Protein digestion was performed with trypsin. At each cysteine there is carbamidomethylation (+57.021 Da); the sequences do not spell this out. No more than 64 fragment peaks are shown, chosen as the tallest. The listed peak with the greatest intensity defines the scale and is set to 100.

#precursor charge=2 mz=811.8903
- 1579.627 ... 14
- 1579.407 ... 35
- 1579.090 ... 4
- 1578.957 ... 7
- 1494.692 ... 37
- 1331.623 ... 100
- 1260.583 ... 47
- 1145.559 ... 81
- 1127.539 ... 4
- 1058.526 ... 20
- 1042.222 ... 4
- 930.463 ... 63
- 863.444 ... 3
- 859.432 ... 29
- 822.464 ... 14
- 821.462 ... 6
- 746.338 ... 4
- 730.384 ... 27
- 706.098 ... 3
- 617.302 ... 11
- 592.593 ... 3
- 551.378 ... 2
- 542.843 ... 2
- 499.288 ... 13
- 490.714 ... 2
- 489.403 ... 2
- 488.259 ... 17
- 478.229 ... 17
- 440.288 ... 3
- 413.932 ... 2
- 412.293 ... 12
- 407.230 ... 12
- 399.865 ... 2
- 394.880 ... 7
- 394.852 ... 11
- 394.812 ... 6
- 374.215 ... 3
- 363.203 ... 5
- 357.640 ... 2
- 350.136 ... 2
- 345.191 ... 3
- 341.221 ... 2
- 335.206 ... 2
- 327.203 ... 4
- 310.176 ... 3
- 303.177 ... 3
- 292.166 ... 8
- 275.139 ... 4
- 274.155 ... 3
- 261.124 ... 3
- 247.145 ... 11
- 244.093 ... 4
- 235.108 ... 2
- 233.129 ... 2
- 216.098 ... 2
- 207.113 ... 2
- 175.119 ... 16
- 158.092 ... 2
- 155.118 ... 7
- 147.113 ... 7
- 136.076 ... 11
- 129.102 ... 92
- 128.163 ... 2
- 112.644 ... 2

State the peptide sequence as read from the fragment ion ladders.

With a charge of 2+, the precursor at m/z 811.8903 amounts to 1621.766 Da as a neutral molecule.

Series: y; read from: C-terminus; start: water plus a proton (19.018):
y1 175.119: +156.101 = R
y2 303.177: +128.058 = Q
y3 374.215: +71.038 = A
y4 488.259: +114.044 = N
y5 617.302: +129.043 = E
y6 730.384: +113.082 = L/I
y7 859.432: +129.048 = E
y8 930.463: +71.031 = A
y9 1058.526: +128.063 = Q
y10 1145.559: +87.033 = S
y11 1260.583: +115.024 = D
y12 1331.623: +71.040 = A
y13 1494.692: +163.069 = Y
From the last y ion up to MH+: 128.08 = K

b fragments, read from the N-terminus, starting with one proton (1.007):
b2 292.166: +291.159 = a gap that fits K + Y (order open)
b3 363.203: +71.037 = A
b4 478.229: +115.026 = D

The spectrum is assigned to KYADSQAELENAQR, calculated mass 1621.770 Da. The ladders do not distinguish L from I.

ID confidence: firm, 99%
Assignments: 136.076 (imm. Y), 158.092 (y1-NH3), 175.119 (y1), 207.113 (int YA-CO), 216.098 (int SQ), 235.108 (int YA), 244.093 (int EN), 274.155 (b2-H2O), 275.139 (b2-NH3), 292.166 (b2), 303.177 (y2), 335.206 (a3), 345.191 (b3-H2O), 350.136 (int YAD), 363.203 (b3), 374.215 (y3), 478.229 (b4), 488.259 (y4), 617.302 (y5), 730.384 (y6), 859.432 (y7), 930.463 (y8), 1058.526 (y9), 1127.539 (y10-H2O), 1145.559 (y10), 1260.583 (y11), 1331.623 (y12), 1494.692 (y13)